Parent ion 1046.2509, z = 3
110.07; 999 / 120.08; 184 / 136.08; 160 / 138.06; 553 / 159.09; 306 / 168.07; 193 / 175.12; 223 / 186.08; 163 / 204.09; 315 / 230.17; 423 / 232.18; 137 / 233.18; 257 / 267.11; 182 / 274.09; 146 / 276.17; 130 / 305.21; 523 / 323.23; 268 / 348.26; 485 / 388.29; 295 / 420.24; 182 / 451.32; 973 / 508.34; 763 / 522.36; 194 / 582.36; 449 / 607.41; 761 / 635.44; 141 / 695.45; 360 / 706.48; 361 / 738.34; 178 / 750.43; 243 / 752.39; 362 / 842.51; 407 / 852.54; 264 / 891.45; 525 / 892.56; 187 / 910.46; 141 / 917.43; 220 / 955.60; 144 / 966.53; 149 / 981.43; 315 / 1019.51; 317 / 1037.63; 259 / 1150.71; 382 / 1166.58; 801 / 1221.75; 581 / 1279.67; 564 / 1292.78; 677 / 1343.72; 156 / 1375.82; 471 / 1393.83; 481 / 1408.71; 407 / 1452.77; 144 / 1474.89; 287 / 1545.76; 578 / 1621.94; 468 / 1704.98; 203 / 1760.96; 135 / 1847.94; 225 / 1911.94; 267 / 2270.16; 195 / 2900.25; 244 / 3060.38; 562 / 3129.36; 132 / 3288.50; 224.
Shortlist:
1. (tmtpro)-K(tmtpro)N(deam)GQLAATVETAGDSELFLMK(tmtpro) 0.90
2. (tmtpro)-N(deam)K(tmtpro)GQLAATVETAGDSELFLMK(tmtpro) 0.10
Modified residues: a TMTpro tag on the N-terminus, a TMTpro tag on K1, deamidation on N2 and a TMTpro tag on K21
Precursor error: +0.0 ppm
Explained intensity: 33%
Bonds covered: 13 of 20
Order not fixed by the main ion series: K1-N2, G3-Q4, V9-E10, T11-A12, G13-E16
Fragment annotation, taking the likeliest candidate: y1 = 451.32, b7 = 1292.78, b6 = 1221.75, whole tag = 305.21, b8 = 1393.83, b8-H2O = 1375.82, b10 = 1621.94, y2 = 582.36, y4 = 842.51, b5 = 1150.71, y3 = 695.45, b9-H2O = 1474.89, b2 = 852.54, b4 = 1037.63, b11-H2O = 1704.98, Imm-F = 120.08, y9 = 1343.72, y5 = 955.60

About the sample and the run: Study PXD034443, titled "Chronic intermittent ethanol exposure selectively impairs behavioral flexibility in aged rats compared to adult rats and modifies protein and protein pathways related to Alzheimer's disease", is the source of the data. Derived from Rattus norvegicus. Conditions of this sample: material: hippocampus; time: aged (70 weeks old at start); tmt mix: ethanol gavage and water gavage rats; fraction: 3. Peptides were generated by digestion with trypsin. Instrument used: Q Exactive HF.